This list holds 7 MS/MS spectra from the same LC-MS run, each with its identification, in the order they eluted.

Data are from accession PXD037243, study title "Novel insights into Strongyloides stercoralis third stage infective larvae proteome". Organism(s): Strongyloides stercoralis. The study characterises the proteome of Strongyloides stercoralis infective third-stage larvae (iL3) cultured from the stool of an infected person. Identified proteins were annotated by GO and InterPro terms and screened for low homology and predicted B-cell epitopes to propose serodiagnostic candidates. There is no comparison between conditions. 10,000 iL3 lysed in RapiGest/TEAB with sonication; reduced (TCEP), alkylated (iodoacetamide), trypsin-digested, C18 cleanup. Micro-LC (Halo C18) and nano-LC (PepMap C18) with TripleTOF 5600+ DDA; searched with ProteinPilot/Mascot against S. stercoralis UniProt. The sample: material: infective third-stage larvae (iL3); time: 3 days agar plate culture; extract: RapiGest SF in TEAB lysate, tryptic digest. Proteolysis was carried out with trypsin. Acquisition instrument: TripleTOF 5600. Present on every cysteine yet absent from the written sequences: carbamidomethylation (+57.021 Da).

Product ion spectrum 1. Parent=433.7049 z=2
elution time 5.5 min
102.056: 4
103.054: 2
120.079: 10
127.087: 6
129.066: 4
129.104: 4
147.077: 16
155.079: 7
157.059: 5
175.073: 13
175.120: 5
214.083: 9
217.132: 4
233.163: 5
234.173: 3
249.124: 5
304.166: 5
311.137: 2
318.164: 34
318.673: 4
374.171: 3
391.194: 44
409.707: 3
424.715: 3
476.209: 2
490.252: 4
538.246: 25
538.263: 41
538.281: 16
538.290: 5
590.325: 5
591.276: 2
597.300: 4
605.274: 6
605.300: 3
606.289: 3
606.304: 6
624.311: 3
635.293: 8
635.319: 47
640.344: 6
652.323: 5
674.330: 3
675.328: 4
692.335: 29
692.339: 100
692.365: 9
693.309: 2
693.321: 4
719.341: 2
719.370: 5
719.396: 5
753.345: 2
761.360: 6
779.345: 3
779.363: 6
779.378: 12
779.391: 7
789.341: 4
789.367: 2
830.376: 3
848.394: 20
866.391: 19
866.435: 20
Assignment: SSGPFSER
Est. probability: 0.99
Error: +2.6 ppm | Matched intensity: 43%
What each peak is:
102.056: 4 imm(E)
103.054: 2 n/a
120.079: 10 imm(F)
127.087: 6 n/a
129.066: 4 n/a
129.104: 4 n/a
147.077: 16 a2
155.079: 7 n/a
157.059: 5 b2-H2O
175.073: 13 b2
175.120: 5 y1
214.083: 9 b3-H2O
217.132: 4 n/a
233.163: 5 n/a
234.173: 3 n/a
249.124: 5 n/a
304.166: 5 y2
311.137: 2 b4-H2O
318.164: 34 y5²⁺
318.673: 4 n/a
374.171: 3 y3-NH3
391.194: 44 y3
409.707: 3 n/a
424.715: 3 n/a
476.209: 2 b5
490.252: 4 n/a
538.246: 25 n/a
538.263: 41 y4
538.281: 16 n/a
538.290: 5 n/a
590.325: 5 n/a
591.276: 2 n/a
597.300: 4 n/a
605.274: 6 n/a
605.300: 3 n/a
606.289: 3 n/a
606.304: 6 n/a
624.311: 3 n/a
635.293: 8 n/a
635.319: 47 y5
640.344: 6 n/a
652.323: 5 n/a
674.330: 3 y6-H2O
675.328: 4 n/a
692.335: 29 y6
692.339: 100 n/a
692.365: 9 n/a
693.309: 2 n/a
693.321: 4 n/a
719.341: 2 n/a
719.370: 5 n/a
719.396: 5 n/a
753.345: 2 n/a
761.360: 6 y7-H2O
779.345: 3 n/a
779.363: 6 y7
779.378: 12 n/a
779.391: 7 n/a
789.341: 4 n/a
789.367: 2 n/a
830.376: 3 n/a
848.394: 20 n/a
866.391: 19 n/a
866.435: 20 n/a

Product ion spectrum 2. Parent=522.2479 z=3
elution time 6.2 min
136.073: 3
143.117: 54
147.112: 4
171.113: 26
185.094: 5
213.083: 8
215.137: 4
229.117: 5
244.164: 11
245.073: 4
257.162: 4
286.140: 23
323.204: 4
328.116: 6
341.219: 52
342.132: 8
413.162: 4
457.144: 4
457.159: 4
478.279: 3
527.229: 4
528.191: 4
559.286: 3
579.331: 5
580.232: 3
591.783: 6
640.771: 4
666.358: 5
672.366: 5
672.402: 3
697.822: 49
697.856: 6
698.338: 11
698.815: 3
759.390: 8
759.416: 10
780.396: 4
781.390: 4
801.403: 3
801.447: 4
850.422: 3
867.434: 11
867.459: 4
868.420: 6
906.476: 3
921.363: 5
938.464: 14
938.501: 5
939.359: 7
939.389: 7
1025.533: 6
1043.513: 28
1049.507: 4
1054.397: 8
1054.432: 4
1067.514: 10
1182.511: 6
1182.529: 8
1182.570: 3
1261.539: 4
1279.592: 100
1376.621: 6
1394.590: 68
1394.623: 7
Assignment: GLDPDEASNSTHPPK
Est. probability: 0.99
Error: +3.4 ppm | Matched intensity: 60%
What each peak is:
136.073: 3 n/a
143.117: 54 a2
147.112: 4 y1
171.113: 26 b2
185.094: 5 n/a
213.083: 8 n/a
215.137: 4 n/a
229.117: 5 internal-LD
244.164: 11 y2
245.073: 4 n/a
257.162: 4 n/a
286.140: 23 b3
323.204: 4 n/a
328.116: 6 internal-DPD
341.219: 52 y3
342.132: 8 internal-PDE
413.162: 4 n/a
457.144: 4 n/a
457.159: 4 internal-DPDE
478.279: 3 y4
527.229: 4 n/a
528.191: 4 n/a
559.286: 3 n/a
579.331: 5 y5
580.232: 3 n/a
591.783: 6 y11²⁺
640.771: 4 n/a
666.358: 5 y6
672.366: 5 n/a
672.402: 3 n/a
697.822: 49 y13²⁺
697.856: 6 n/a
698.338: 11 n/a
698.815: 3 n/a
759.390: 8 n/a
759.416: 10 n/a
780.396: 4 y7
781.390: 4 n/a
801.403: 3 n/a
801.447: 4 n/a
850.422: 3 n/a
867.434: 11 y8
867.459: 4 n/a
868.420: 6 n/a
906.476: 3 n/a
921.363: 5 n/a
938.464: 14 y9
938.501: 5 n/a
939.359: 7 n/a
939.389: 7 n/a
1025.533: 6 n/a
1043.513: 28 n/a
1049.507: 4 y10-H2O
1054.397: 8 n/a
1054.432: 4 n/a
1067.514: 10 y10
1182.511: 6 n/a
1182.529: 8 y11
1182.570: 3 n/a
1261.539: 4 n/a
1279.592: 100 y12
1376.621: 6 y13-H2O
1394.590: 68 n/a
1394.623: 7 y13

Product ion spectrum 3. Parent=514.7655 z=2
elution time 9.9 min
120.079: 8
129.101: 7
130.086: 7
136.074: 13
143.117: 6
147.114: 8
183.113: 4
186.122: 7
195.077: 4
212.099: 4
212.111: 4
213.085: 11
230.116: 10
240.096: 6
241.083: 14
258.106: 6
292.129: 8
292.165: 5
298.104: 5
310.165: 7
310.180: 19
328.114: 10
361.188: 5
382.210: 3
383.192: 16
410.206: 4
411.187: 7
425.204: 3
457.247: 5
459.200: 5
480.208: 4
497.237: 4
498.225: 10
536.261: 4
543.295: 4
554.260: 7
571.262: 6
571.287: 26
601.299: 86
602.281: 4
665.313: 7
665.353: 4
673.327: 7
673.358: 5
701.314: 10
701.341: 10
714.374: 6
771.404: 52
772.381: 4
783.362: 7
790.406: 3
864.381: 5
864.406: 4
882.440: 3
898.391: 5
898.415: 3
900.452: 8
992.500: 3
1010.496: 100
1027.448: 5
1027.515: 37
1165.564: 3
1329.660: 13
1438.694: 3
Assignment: QEGLSGFYK
Est. probability: 0.90
Error: +18.4 ppm | Matched intensity: 47%
What each peak is:
120.079: 8 imm(F)
129.101: 7 y1-H2O
130.086: 7 y1-NH3
136.074: 13 imm(Y)
143.117: 6 n/a
147.114: 8 y1
183.113: 4 n/a
186.122: 7 n/a
195.077: 4 n/a
212.099: 4 n/a
212.111: 4 n/a
213.085: 11 n/a
230.116: 10 a2
240.096: 6 b2-H2O
241.083: 14 b2-NH3
258.106: 6 b2
292.129: 8 internal-SGF
292.165: 5 y2-H2O
298.104: 5 b3-NH3
310.165: 7 n/a
310.180: 19 y2
328.114: 10 n/a
361.188: 5 n/a
382.210: 3 n/a
383.192: 16 n/a
410.206: 4 b4-H2O
411.187: 7 b4-NH3
425.204: 3 n/a
457.247: 5 y3
459.200: 5 n/a
480.208: 4 n/a
497.237: 4 b5-H2O
498.225: 10 b5-NH3
536.261: 4 n/a
543.295: 4 n/a
554.260: 7 b6-H2O
571.262: 6 n/a
571.287: 26 n/a
601.299: 86 y5
602.281: 4 n/a
665.313: 7 n/a
665.353: 4 n/a
673.327: 7 n/a
673.358: 5 n/a
701.314: 10 b7-H2O
701.341: 10 n/a
714.374: 6 y6
771.404: 52 y7
772.381: 4 n/a
783.362: 7 n/a
790.406: 3 n/a
864.381: 5 b8-H2O
864.406: 4 n/a
882.440: 3 y8-H2O
898.391: 5 n/a
898.415: 3 n/a
900.452: 8 y8
992.500: 3 n/a
1010.496: 100 n/a
1027.448: 5 n/a
1027.515: 37 n/a
1165.564: 3 n/a
1329.660: 13 n/a
1438.694: 3 n/a

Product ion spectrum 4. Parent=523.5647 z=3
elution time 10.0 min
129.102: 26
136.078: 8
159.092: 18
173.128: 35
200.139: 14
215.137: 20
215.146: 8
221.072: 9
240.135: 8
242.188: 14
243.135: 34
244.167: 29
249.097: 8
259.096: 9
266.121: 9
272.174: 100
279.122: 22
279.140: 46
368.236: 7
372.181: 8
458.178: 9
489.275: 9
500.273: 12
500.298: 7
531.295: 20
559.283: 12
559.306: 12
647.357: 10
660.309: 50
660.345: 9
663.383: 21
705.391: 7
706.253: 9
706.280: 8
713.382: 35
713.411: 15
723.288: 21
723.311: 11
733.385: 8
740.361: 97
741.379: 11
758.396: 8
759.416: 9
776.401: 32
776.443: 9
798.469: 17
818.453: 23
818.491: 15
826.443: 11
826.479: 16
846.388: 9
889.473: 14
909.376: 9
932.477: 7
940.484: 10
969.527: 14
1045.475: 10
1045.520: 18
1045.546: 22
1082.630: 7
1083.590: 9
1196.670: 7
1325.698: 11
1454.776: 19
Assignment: QHPECAWCLDPR
Est. probability: 0.90
Error: +4.0 ppm | Matched intensity: 22%
What each peak is:
129.102: 26 n/a
136.078: 8 n/a
159.092: 18 imm(W)
173.128: 35 n/a
200.139: 14 n/a
215.137: 20 n/a
215.146: 8 n/a
221.072: 9 n/a
240.135: 8 n/a
242.188: 14 n/a
243.135: 34 n/a
244.167: 29 n/a
249.097: 8 b2-NH3
259.096: 9 n/a
266.121: 9 b2
272.174: 100 y2
279.122: 22 n/a
279.140: 46 n/a
368.236: 7 n/a
372.181: 8 n/a
458.178: 9 n/a
489.275: 9 n/a
500.273: 12 y4
500.298: 7 n/a
531.295: 20 n/a
559.283: 12 n/a
559.306: 12 n/a
647.357: 10 n/a
660.309: 50 y5
660.345: 9 n/a
663.383: 21 n/a
705.391: 7 n/a
706.253: 9 b6-NH3
706.280: 8 n/a
713.382: 35 n/a
713.411: 15 n/a
723.288: 21 b6
723.311: 11 n/a
733.385: 8 n/a
740.361: 97 n/a
741.379: 11 n/a
758.396: 8 n/a
759.416: 9 n/a
776.401: 32 n/a
776.443: 9 n/a
798.469: 17 n/a
818.453: 23 n/a
818.491: 15 n/a
826.443: 11 n/a
826.479: 16 n/a
846.388: 9 y6
889.473: 14 n/a
909.376: 9 b7
932.477: 7 n/a
940.484: 10 n/a
969.527: 14 n/a
1045.475: 10 n/a
1045.520: 18 n/a
1045.546: 22 n/a
1082.630: 7 n/a
1083.590: 9 n/a
1196.670: 7 n/a
1325.698: 11 n/a
1454.776: 19 n/a

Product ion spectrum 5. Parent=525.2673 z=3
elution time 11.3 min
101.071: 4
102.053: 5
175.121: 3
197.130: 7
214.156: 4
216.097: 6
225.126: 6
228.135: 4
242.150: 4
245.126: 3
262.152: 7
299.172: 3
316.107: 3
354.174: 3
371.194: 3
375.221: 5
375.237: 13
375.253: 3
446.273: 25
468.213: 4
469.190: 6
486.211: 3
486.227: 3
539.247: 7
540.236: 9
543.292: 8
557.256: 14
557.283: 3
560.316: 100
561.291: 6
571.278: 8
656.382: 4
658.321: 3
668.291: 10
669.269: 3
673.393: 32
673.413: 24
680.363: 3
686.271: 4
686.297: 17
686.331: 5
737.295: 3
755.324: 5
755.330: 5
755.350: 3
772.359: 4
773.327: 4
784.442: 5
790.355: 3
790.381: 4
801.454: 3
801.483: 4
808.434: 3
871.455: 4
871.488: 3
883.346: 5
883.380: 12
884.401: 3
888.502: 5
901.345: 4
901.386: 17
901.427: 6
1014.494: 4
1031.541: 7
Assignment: QLEDAESQINALSR
Est. probability: 0.99
Error: +3.6 ppm | Matched intensity: 73%
What each peak is:
101.071: 4 a1
102.053: 5 n/a
175.121: 3 y1
197.130: 7 n/a
214.156: 4 a2
216.097: 6 internal-SQ
225.126: 6 b2-NH3
228.135: 4 internal-IN
242.150: 4 b2
245.126: 3 y2-NH3
262.152: 7 y2
299.172: 3 internal-INA
316.107: 3 n/a
354.174: 3 n/a
371.194: 3 b3
375.221: 5 n/a
375.237: 13 y3
375.253: 3 n/a
446.273: 25 y4
468.213: 4 b4-H2O
469.190: 6 b4-NH3
486.211: 3 n/a
486.227: 3 b4
539.247: 7 b5-H2O
540.236: 9 b5-NH3
543.292: 8 y5-NH3
557.256: 14 b5
557.283: 3 n/a
560.316: 100 y5
561.291: 6 n/a
571.278: 8 n/a
656.382: 4 y6-NH3
658.321: 3 y12-NH3²⁺
668.291: 10 b6-H2O
669.269: 3 b6-NH3
673.393: 32 y6
673.413: 24 n/a
680.363: 3 n/a
686.271: 4 n/a
686.297: 17 b6
686.331: 5 n/a
737.295: 3 n/a
755.324: 5 b7-H2O
755.330: 5 n/a
755.350: 3 n/a
772.359: 4 n/a
773.327: 4 b7
784.442: 5 y7-NH3
790.355: 3 n/a
790.381: 4 n/a
801.454: 3 y7
801.483: 4 n/a
808.434: 3 n/a
871.455: 4 y8-NH3
871.488: 3 n/a
883.346: 5 n/a
883.380: 12 b8-H2O
884.401: 3 n/a
888.502: 5 y8
901.345: 4 n/a
901.386: 17 b8
901.427: 6 n/a
1014.494: 4 b9
1031.541: 7 n/a

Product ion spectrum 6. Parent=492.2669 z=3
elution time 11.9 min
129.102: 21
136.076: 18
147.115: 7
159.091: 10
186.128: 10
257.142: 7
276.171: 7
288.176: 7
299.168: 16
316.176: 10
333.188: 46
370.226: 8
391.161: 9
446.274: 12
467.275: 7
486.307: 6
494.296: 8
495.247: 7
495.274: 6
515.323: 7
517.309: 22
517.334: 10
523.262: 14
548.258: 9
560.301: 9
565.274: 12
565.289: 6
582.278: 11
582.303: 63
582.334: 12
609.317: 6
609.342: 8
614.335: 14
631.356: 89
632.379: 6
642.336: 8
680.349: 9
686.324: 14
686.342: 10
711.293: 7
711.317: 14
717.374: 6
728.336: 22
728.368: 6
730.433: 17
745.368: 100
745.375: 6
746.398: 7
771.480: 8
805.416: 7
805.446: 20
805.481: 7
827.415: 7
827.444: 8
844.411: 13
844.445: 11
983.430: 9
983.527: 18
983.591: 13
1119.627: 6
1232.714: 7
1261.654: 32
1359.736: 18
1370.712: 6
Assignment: NVRPDYVNAIWK
Est. probability: 0.99
Error: +4.1 ppm | Matched intensity: 58%
What each peak is:
129.102: 21 y1-H2O
136.076: 18 imm(Y)
147.115: 7 y1
159.091: 10 imm(W)
186.128: 10 a2
257.142: 7 n/a
276.171: 7 n/a
288.176: 7 n/a
299.168: 16 n/a
316.176: 10 y5²⁺
333.188: 46 y2
370.226: 8 b3
391.161: 9 n/a
446.274: 12 y3
467.275: 7 b4
486.307: 6 n/a
494.296: 8 n/a
495.247: 7 n/a
495.274: 6 n/a
515.323: 7 n/a
517.309: 22 y4
517.334: 10 n/a
523.262: 14 n/a
548.258: 9 n/a
560.301: 9 n/a
565.274: 12 b5-NH3
565.289: 6 n/a
582.278: 11 n/a
582.303: 63 b5
582.334: 12 n/a
609.317: 6 n/a
609.342: 8 n/a
614.335: 14 y5-NH3
631.356: 89 y5
632.379: 6 n/a
642.336: 8 n/a
680.349: 9 n/a
686.324: 14 n/a
686.342: 10 n/a
711.293: 7 n/a
711.317: 14 n/a
717.374: 6 a6
728.336: 22 b6-NH3
728.368: 6 n/a
730.433: 17 y6
745.368: 100 b6
745.375: 6 n/a
746.398: 7 n/a
771.480: 8 n/a
805.416: 7 n/a
805.446: 20 n/a
805.481: 7 n/a
827.415: 7 b7-NH3
827.444: 8 n/a
844.411: 13 n/a
844.445: 11 b7
983.430: 9 n/a
983.527: 18 n/a
983.591: 13 n/a
1119.627: 6 n/a
1232.714: 7 n/a
1261.654: 32 y10
1359.736: 18 n/a
1370.712: 6 n/a

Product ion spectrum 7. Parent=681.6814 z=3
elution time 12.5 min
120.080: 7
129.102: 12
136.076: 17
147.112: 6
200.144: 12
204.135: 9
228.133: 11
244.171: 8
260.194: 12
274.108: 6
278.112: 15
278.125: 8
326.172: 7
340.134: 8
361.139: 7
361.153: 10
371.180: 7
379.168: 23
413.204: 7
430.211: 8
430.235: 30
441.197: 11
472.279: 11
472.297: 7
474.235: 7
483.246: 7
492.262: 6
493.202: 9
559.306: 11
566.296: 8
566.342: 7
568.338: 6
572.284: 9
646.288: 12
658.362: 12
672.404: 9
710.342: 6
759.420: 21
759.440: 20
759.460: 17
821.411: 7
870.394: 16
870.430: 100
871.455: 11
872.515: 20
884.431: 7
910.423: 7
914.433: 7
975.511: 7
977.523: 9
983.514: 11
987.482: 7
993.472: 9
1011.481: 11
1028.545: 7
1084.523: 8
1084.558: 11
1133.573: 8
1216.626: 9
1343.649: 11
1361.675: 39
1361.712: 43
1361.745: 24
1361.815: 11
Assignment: ISHDIGSEATCISLSPDIK
Est. probability: 0.99
Error: +11.4 ppm | Matched intensity: 18%
What each peak is:
120.080: 7 n/a
129.102: 12 y1-H2O
136.076: 17 n/a
147.112: 6 y1
200.144: 12 n/a
204.135: 9 n/a
228.133: 11 n/a
244.171: 8 n/a
260.194: 12 y2
274.108: 6 n/a
278.112: 15 n/a
278.125: 8 n/a
326.172: 7 n/a
340.134: 8 n/a
361.139: 7 n/a
361.153: 10 n/a
371.180: 7 n/a
379.168: 23 n/a
413.204: 7 n/a
430.211: 8 n/a
430.235: 30 n/a
441.197: 11 n/a
472.279: 11 y4
472.297: 7 n/a
474.235: 7 n/a
483.246: 7 n/a
492.262: 6 n/a
493.202: 9 n/a
559.306: 11 y5
566.296: 8 b5
566.342: 7 n/a
568.338: 6 n/a
572.284: 9 n/a
646.288: 12 n/a
658.362: 12 n/a
672.404: 9 y6
710.342: 6 b7
759.420: 21 y7
759.440: 20 n/a
759.460: 17 n/a
821.411: 7 n/a
870.394: 16 n/a
870.430: 100 n/a
871.455: 11 n/a
872.515: 20 y8
884.431: 7 n/a
910.423: 7 b9
914.433: 7 n/a
975.511: 7 n/a
977.523: 9 n/a
983.514: 11 n/a
987.482: 7 n/a
993.472: 9 b10-H2O
1011.481: 11 b10
1028.545: 7 n/a
1084.523: 8 n/a
1084.558: 11 n/a
1133.573: 8 y10
1216.626: 9 n/a
1343.649: 11 n/a
1361.675: 39 n/a
1361.712: 43 n/a
1361.745: 24 n/a
1361.815: 11 n/a